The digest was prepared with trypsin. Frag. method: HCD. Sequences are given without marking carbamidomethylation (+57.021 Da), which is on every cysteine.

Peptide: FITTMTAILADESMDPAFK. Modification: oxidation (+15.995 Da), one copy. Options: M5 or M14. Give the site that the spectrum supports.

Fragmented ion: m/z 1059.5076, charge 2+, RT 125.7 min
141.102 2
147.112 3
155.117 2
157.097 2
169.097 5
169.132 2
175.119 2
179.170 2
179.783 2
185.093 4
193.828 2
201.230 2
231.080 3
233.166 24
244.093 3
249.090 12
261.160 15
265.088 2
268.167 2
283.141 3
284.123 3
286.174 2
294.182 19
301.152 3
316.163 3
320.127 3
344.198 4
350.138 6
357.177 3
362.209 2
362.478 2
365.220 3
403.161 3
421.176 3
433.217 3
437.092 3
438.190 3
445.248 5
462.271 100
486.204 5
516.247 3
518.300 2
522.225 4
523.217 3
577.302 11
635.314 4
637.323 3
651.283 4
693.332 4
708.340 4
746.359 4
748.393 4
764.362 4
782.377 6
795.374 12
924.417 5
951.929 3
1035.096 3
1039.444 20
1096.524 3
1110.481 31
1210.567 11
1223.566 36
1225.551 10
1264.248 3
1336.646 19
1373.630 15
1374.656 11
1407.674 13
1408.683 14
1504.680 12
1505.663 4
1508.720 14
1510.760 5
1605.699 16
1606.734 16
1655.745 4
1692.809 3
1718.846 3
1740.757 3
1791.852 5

M5 is the site: FITTM[Oxidation]TAILADESMDPAFK. Localization to M5 is in line with y(9) at 1039.444, y(10) at 1110.481 and y(11) at 1223.566; localization to M14 is not.

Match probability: 0.99
Identified fragments: {"y(1)": 147.112, "y(2)": 294.182, "y(3)": 365.220, "y(4)": 462.271, "y(5)": 577.302, "y(6)": 708.340, "y(7)": 795.374, "y(8)": 924.417, "y(9)": 1039.444, "y(10)": 1110.481, "y(11)": 1223.566, "y(12)": 1336.646, "y(13)": 1407.674, "y(14)": 1508.720, "b(2)": 261.160, "b(3)": 362.209, "b(7)": 782.377, "y(14)-NH3^2": 746.359, "y(16)-CH4SO": 1692.809, "b(3)-H2O": 344.198, "b(4)-H2O": 445.248, "b(6)-H2O": 693.332, "b(7)-H2O": 764.362, "a(2)": 233.166, "internal PA-CO": 141.102, "internal PA": 169.097, "internal TM[Oxidation]-H2O": 231.080, "internal TM[Oxidation]": 249.090, "internal TAI-H2O": 268.167, "internal DPA": 284.123, "internal TAI": 286.174, "internal M[Oxidation]TA": 320.127, "internal TTM[Oxidation]": 350.138, "internal TM[Oxidation]TA": 421.176, "y(13) isotope": 1408.683}